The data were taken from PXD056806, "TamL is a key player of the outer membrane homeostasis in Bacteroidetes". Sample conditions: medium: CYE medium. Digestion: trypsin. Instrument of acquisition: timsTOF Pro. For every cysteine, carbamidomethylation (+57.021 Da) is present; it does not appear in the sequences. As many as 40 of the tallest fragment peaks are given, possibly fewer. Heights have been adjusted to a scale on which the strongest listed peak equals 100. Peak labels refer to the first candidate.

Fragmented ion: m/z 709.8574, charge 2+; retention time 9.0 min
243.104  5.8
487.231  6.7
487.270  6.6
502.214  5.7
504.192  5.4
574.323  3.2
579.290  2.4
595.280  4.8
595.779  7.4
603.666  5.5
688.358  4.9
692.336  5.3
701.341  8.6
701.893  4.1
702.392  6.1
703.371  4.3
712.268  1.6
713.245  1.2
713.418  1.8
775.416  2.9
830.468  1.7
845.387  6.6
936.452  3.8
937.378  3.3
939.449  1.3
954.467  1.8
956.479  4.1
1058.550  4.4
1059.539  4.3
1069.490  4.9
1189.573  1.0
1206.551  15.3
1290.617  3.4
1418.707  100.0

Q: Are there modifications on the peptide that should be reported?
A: None to report.

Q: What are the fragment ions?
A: b8++ (487.231), y5 (574.323), b5 (579.290), precursor-NH3++ (701.341), y6 (703.371), b7 (845.387), y8-H2O (936.452), y8 (954.467), y9 (1069.490), y10 (1206.551), precursor (1418.707)

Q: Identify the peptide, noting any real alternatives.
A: LVHDNHEQIEGK, probability 99%

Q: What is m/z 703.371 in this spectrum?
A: For m/z 703.371, the assignment is y6: the last 6 residues (EQIEGK), charge 1+.